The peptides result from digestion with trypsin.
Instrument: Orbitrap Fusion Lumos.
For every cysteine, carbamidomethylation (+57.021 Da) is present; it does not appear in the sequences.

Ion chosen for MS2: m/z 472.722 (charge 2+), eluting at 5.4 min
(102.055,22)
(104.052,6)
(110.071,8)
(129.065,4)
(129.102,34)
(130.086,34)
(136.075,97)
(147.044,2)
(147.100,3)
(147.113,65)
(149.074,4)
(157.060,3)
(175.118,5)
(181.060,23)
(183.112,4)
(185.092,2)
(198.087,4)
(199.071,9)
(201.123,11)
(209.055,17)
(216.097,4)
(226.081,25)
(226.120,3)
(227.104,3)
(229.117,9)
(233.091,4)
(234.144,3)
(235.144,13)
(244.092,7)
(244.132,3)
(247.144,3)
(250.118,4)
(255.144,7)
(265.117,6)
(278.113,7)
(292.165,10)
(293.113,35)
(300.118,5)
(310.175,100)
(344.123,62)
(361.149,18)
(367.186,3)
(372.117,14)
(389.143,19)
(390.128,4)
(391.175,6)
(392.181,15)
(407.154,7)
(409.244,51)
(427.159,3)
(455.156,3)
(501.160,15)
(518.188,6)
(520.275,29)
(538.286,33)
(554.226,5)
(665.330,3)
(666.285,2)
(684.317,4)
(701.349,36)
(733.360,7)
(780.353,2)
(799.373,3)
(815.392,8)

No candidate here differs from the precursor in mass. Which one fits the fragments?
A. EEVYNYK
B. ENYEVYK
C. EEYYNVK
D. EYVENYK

(B)
b and y ions that find a matching peak: 3 for A, 8 for B, 2 for C and 5 for D.

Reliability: secure, 99%
Peak identities: 102.06 is a1, 129.10 is y1-H2O, 130.09 is y1-NH3, 136.08 is imm(Y), 147.11 is y1, 201.12 is int(EV-CO), 216.10 is a2, 226.08 is b2-H2O, 229.12 is int(EV), 244.09 is b2, 250.12 is int(NY-CO), 265.12 is int(YE-CO), 278.11 is int(NY), 292.17 is y2-H2O, 293.11 is int(YE), 310.18 is y2, 389.14 is b3-H2O, 390.13 is b3-NH3, 392.18 is int(YEV), 407.15 is b3, 409.24 is y3, 518.19 is b4-H2O, 520.28 is y4-H2O, 538.29 is y4, 684.32 is y5-NH3, 701.35 is y5, 815.39 is y6